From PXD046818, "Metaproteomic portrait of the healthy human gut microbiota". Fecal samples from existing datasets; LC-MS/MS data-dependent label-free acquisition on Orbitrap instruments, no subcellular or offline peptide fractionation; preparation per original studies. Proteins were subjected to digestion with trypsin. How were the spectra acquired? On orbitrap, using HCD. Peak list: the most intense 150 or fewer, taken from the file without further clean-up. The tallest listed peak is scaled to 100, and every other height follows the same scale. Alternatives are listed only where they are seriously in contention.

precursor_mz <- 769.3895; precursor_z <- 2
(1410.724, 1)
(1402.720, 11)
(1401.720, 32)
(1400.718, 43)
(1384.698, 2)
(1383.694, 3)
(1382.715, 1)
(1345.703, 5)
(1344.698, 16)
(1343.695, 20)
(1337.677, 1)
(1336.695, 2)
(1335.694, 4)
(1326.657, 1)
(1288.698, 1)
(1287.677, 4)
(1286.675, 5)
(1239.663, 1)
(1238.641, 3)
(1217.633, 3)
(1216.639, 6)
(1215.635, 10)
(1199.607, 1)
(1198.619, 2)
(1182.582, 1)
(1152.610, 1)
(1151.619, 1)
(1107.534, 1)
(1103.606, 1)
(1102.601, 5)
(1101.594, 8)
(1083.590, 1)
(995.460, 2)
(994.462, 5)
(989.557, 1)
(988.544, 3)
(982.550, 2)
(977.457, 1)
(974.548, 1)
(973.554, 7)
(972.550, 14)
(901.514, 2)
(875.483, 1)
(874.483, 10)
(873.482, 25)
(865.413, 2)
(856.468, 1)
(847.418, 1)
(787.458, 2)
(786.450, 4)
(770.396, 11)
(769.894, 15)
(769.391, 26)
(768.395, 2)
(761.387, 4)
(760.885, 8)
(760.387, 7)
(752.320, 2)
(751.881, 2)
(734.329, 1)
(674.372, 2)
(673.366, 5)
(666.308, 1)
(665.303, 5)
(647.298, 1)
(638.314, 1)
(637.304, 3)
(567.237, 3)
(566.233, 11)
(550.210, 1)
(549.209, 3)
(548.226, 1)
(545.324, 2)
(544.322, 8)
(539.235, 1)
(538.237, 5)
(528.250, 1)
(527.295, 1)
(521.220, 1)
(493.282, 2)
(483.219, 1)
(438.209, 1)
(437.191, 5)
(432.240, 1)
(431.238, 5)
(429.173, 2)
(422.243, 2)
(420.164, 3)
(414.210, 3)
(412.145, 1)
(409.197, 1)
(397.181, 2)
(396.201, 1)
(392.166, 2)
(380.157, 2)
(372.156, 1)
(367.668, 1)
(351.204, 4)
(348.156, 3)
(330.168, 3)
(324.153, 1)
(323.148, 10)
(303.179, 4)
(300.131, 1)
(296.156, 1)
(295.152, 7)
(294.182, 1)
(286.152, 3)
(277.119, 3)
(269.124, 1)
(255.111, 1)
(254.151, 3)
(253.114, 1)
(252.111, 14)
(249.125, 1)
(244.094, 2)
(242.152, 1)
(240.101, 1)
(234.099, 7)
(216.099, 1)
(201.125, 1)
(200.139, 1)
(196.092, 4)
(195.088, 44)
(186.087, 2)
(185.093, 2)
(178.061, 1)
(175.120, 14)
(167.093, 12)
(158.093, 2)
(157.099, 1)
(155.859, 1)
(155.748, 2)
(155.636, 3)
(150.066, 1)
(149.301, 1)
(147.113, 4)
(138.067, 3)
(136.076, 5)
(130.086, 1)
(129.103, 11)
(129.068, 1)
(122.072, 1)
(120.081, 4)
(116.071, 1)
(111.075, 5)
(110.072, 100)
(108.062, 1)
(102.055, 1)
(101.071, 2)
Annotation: 110.07 is imm(H); 195.09 is b2; 1400.72 is y13; 1401.72 is y13 M+1; 769.39 is p^2; 873.48 is y7; 1343.70 is y12; 1344.70 is y12 M+1; 769.89 is p^2 M+1; 972.55 is y8; 252.11 is b3; 175.12 is y1; 167.09 is a2; 1402.72 is y13 M+2; 770.40 is p^2 M+2; 566.23 is b6; 323.15 is b4; 1215.64 is y10; 874.48 is y7 M+1; 544.32 is y4; 1101.59 is y9; 760.89 is p-NH3^2; 973.55 is y8 M+1; 295.15 is a4; 234.10 is b3-H2O; 760.39 is p-H2O^2; 1216.64 is y10 M+1; 1286.68 is y11; 673.37 is y5; 1345.70 is y12 M+2; 437.19 is b5; 665.30 is b7; 431.24 is y3; 111.08 is imm(H) M+1; 538.24 is a6; 994.46 is b10; 1102.60 is y9 M+1; 1287.68 is y11 M+1; 786.45 is y6; 761.39 is p-NH3^2 M+1; 303.18 is y2; 196.09 is b2 M+1; 286.15 is y2-NH3; 1383.69 is y13-NH3; 420.16 is b5-NH3; 414.21 is y3-NH3; 330.17 is SLE internal; 637.30 is a7; 567.24 is b6 M+1; 549.21 is b6-NH3; 1217.63 is y10 M+2; 1384.70 is y13-NH3 M+1; 545.32 is y4 M+1; 158.09 is y1-NH3; 995.46 is b10 M+1; 186.09 is AN internal; 101.07 is imm(Q); 674.37 is y5 M+1; 1198.62 is y10-NH3; 244.09 is NE internal; 787.46 is y6 M+1; 865.41 is b9; 734.33 is b8-H2O; 666.31 is b7 M+1; 1382.72 is y13-H2O; 974.55 is y8 M+2; 1083.59 is y9-H2O; 548.23 is b6-H2O; 875.48 is y7 M+2; 300.13 is GGAN internal; 201.13 is SL internal; 324.15 is b4 M+1; 1103.61 is y9 M+2; 432.24 is y3 M+1; 102.06 is imm(E); 216.10 is NE-CO internal; 527.30 is y4-NH3; 253.11 is b3 M+1; 242.15 is IQ internal; 367.67 is b8-H2O^2; 296.16 is a4 M+1; 647.30 is b7-H2O; 550.21 is b6-NH3 M+1; 409.20 is a5
Top hit: HGGANEVSLEIQQR 99%
Formula: C63H104N22O23
Bonds covered: 13 of 13
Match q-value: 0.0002
Precursor neutral mass: 1536.764 Da